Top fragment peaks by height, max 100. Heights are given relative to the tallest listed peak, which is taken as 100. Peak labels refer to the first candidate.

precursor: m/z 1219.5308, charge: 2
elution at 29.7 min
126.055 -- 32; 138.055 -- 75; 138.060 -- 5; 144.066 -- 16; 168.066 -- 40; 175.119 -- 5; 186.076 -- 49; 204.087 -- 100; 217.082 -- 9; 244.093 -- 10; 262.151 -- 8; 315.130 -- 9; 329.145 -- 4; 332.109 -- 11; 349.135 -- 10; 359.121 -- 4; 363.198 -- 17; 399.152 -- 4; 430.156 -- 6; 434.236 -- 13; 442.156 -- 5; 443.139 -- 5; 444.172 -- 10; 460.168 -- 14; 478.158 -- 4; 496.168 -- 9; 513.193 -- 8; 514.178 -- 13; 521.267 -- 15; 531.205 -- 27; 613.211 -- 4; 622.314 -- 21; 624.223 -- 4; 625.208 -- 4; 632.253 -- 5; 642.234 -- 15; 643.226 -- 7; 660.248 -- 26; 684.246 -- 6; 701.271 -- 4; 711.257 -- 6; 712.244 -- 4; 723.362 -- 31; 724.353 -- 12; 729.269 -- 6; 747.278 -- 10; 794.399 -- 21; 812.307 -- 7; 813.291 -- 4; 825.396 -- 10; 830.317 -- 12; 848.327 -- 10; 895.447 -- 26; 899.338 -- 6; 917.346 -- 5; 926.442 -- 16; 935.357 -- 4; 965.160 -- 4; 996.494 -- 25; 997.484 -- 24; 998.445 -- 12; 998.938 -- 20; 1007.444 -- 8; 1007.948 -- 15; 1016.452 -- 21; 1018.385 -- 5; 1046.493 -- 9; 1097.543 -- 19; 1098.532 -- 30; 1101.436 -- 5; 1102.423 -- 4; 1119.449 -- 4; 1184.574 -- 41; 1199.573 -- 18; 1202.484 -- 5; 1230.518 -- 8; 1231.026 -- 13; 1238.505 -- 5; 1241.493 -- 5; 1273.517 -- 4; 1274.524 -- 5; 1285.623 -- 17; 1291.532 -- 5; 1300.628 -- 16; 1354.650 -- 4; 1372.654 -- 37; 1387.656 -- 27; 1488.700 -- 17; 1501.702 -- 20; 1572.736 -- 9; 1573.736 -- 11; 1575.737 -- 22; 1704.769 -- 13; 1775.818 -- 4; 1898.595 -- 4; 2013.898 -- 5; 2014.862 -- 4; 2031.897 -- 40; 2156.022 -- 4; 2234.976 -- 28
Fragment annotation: 175.119 = y(1) +R, 262.151 = y(2) +S, 363.198 = y(3) +T, 434.236 = y(4) +A, 521.267 = y(5) +S, 622.314 = y(6) +T, 723.362 = y(7) +T, 794.399 = y(8) +A, 895.447 = y(9) +T, 996.494 = y(10) +T, 1097.543 = y(11) +T, 1184.574 = y(12) +S, 1285.623 = y(13) +T, 1372.654 = y(14) +S, 1501.702 = y(15) +E, 1572.736 = y(16) +A, 217.082 = b(2) +TD, 332.109 = b(3) +D, 460.168 = b(4) +Q, 531.205 = b(5) +A, 660.248 = b(6) +E, 747.278 = b(7) +S, 848.327 = b(8) +T, 935.357 = b(9) +S, 1238.505 = b(12) +TTT, 1354.650 = y(14)-H2O, 442.156 = b(4)-H2O, 443.139 = b(4)-NH3, 513.193 = b(5)-H2O, 514.178 = b(5)-NH3, 642.234 = b(6)-H2O, 643.226 = b(6)-NH3, 729.269 = b(7)-H2O, 830.317 = b(8)-H2O, 917.346 = b(9)-H2O, 1119.449 = b(11)-H2O, 1291.532 = b(13)-H2O, 632.253 = a(6), 138.055 = HexNAc fragment, 144.066 = HexNAc fragment, 168.066 = HexNAc-2H2O, 186.076 = HexNAc-H2O, 204.087 = HexNAc, 1016.452 = Y0 2+, 2031.897 = Y0, 2234.976 = Y1, 244.093 = DQ internal, 315.130 = DQA internal, 329.145 = QAE internal, 359.121 = DDQ internal, 430.156 = DDQA internal, 444.172 = DQAE internal, 1573.736 = y(16) isotope
Peptide call: TDDQAESTSTTTATTSATSR with O-linked sugar of composition HexNAc2 (+406.159 Da) (unlocalised) [high, 90%]

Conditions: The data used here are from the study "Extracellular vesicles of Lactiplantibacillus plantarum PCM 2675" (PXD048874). Sample conditions: organism: Lactiplantibacillus plantarum; strain: PCM 2675; material: extracellular vesicles; medium: MRS agar. The digestion used trypsin. Acquisition was done on Q Exactive HF.